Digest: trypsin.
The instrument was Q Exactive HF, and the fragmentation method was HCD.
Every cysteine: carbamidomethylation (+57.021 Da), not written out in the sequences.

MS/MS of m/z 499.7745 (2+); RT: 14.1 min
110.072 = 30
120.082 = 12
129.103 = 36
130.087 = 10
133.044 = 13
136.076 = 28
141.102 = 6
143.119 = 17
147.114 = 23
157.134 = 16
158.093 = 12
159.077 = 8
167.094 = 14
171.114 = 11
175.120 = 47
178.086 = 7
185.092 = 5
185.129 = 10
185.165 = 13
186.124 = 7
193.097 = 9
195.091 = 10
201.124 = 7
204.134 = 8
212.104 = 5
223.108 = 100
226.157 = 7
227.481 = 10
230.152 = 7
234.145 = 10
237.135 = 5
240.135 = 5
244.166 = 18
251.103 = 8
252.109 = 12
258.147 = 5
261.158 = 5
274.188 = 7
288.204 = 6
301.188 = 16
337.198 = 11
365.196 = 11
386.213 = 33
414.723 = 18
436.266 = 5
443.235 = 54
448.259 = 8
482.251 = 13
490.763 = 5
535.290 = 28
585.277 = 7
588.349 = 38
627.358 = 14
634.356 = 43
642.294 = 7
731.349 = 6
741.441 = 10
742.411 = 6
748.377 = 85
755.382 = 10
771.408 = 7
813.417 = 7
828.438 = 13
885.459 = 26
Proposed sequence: LGGHVSFGPK
Match confidence: firm, 99%
Alternative assignments: none in contention
Mods: none
Monoisotopic mass: 997.5345 Da
Precursor mass error: -0.1 ppm
Matched intensity: 44%
Measured neutral mass: 997.534 Da
Assignments:
110.072 = 30 immonium H
120.082 = 12 immonium F
129.103 = 36 y1-H2O
130.087 = 10 y1-NH3
133.044 = 13 n/a
136.076 = 28 n/a
141.102 = 6 n/a
143.119 = 17 a2
147.114 = 23 y1
157.134 = 16 n/a
158.093 = 12 n/a
159.077 = 8 n/a
167.094 = 14 n/a
171.114 = 11 b2
175.120 = 47 n/a
178.086 = 7 n/a
185.092 = 5 n/a
185.129 = 10 n/a
185.165 = 13 n/a
186.124 = 7 n/a
193.097 = 9 n/a
195.091 = 10 n/a
201.124 = 7 n/a
204.134 = 8 n/a
212.104 = 5 n/a
223.108 = 100 n/a
226.157 = 7 y2-H2O
227.481 = 10 n/a
230.152 = 7 n/a
234.145 = 10 n/a
237.135 = 5 n/a
240.135 = 5 n/a
244.166 = 18 y2
251.103 = 8 n/a
252.109 = 12 internal-GGH
258.147 = 5 n/a
261.158 = 5 n/a
274.188 = 7 n/a
288.204 = 6 n/a
301.188 = 16 y3
337.198 = 11 a4
365.196 = 11 b4
386.213 = 33 y7 2+
414.723 = 18 y8 2+
436.266 = 5 n/a
443.235 = 54 y9 2+
448.259 = 8 y4
482.251 = 13 n/a
490.763 = 5 prec-H2O 2+
535.290 = 28 y5
585.277 = 7 n/a
588.349 = 38 n/a
627.358 = 14 n/a
634.356 = 43 y6
642.294 = 7 n/a
731.349 = 6 n/a
741.441 = 10 n/a
742.411 = 6 n/a
748.377 = 85 n/a
755.382 = 10 b8
771.408 = 7 y7
813.417 = 7 n/a
828.438 = 13 y8
885.459 = 26 y9